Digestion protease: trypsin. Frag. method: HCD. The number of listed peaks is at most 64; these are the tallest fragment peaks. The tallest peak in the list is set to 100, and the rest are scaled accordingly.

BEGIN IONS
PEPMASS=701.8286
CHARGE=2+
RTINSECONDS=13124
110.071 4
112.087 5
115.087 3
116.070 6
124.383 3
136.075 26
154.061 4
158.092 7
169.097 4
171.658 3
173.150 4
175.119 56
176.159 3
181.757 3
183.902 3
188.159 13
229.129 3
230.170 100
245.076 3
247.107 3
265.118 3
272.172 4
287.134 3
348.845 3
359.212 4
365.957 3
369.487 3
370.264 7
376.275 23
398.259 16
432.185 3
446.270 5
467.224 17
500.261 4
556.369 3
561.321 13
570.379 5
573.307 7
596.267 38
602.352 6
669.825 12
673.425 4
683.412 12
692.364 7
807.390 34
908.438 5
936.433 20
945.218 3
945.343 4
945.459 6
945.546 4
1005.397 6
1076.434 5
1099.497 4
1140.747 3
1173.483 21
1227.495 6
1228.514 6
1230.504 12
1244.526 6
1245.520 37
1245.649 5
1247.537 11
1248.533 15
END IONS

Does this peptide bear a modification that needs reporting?
Yes, modified as follows: a TMT 6/10/11-plex tag on the N-terminus.

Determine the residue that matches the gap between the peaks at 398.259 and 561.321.
Difference 163.062, in line with tyrosine (Y) (residue mass 163.063).

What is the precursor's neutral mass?
It comes to 1401.643 Da, via (m/z − 1.00728) × 2.

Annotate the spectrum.
175.119 y1 +R, 467.224 y3 +YE, 596.267 y4 +E, 1005.397 y7 +YMD, 1076.434 y8 +A, 398.259 b2 +(tmt)-PA, 561.321 b3 +Y, 692.364 b4 +M, 807.390 b5 +D, 936.433 b6 +E, 1099.497 b7 +Y, 158.092 y1-NH3, 287.134 y2-NH3, 370.264 a2, 908.438 a6, 112.087 imm(R-NH3), 136.075 imm(Y), 230.170 whole tag

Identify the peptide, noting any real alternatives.
* (tmt)-PAYMDEYER, confident, 99%

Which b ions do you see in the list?
b2, b3, b4, b5, b6 and b7.

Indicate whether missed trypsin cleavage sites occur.
No, none.

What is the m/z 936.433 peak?
The signal at m/z 936.433 is annotated b6: the first 6 residues (PAYMDE), charge 1+.

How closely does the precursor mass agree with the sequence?
The calculated value is m/z 701.8292, and the resulting error is -0.8 ppm.